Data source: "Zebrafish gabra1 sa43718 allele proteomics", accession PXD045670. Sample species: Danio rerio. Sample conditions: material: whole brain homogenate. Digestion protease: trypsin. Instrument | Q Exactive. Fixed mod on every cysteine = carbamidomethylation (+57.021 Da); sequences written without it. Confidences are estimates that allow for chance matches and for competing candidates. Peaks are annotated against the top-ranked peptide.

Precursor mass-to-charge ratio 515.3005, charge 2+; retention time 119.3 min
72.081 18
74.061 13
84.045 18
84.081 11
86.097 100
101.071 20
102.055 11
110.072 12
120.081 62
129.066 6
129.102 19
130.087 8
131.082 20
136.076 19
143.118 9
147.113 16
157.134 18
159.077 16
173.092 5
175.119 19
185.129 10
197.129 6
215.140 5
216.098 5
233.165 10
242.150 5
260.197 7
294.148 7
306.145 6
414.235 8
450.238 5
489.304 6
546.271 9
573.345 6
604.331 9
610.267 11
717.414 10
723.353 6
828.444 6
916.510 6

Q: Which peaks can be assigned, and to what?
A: 86.097 -> imm(L/I) | 101.071 -> imm(Q) | 129.102 -> y1-H2O | 157.134 -> a2 | 84.045 -> imm(Q-NH3) | 147.113 -> y1 | 74.061 -> imm(T) | 84.081 -> imm(K-NH3) | 185.129 -> b2 | 717.414 -> y6 | 604.331 -> y5 | 414.235 -> y7-H2O(2+) | 130.087 -> y1-NH3 | 260.197 -> y2 | 489.304 -> y4 | 916.510 -> y8 | 828.444 -> y7-NH3

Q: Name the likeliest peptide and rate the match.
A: IAQLDTQLK (prob. 0.99)
Likely interfering peptide: SAFLCGVM(+15.99)K (2+), giving 159.077 -> b2 | 294.148 -> y2 | 306.145 -> b3 | 450.238 -> y4 | 610.267 -> y5 | 723.353 -> y6